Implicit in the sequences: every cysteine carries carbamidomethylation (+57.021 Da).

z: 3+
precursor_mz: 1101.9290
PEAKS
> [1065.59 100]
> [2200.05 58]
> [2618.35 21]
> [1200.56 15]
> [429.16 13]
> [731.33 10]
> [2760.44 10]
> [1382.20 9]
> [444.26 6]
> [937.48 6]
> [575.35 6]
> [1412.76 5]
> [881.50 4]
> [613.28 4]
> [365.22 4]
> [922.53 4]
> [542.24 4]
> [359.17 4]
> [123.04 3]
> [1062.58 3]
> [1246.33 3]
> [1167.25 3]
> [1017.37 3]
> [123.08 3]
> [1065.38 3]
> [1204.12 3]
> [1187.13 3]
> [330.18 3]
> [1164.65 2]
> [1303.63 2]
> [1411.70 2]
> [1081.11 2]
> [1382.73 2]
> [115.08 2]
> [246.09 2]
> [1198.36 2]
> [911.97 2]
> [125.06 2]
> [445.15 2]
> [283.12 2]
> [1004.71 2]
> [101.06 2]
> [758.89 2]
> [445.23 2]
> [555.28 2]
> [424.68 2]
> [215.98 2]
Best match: MNIPSTSPWSVPLPLATVFTVPSPAPEVQLK, 90%
Modifications: none | Formula: C154H243N35O43S | Precursor error: +0.8 ppm | Bonds covered: 8 of 30 | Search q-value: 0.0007 | Source protein: Nuclear pore complex protein Nup98-Nup96 (Nup98, Q6PFD9) | Organism: Mus musculus | Measured neutral mass: 3302.765 Da | Residues the ladder does not order: M1-N2, P4-S7, P8-V11, P12-V18, F19-T20, P22-S23, P24-K31
Interpreted peaks: y10 (1065.59) | b11 (1200.56) | b7 (731.33) | y13 (1412.76) | y8 (881.50) | b3 (359.17) | y11 (1164.65) | b2 (246.09)

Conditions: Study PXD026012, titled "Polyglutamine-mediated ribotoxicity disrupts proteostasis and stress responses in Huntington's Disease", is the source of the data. The study covers Homo sapiens and Mus musculus. Conditions of this sample: method: HCD, Orbitrap MS/MS peak list (MaxQuant). The peptides result from digestion with trypsin. Note that fragments of known charge are reported as if singly charged.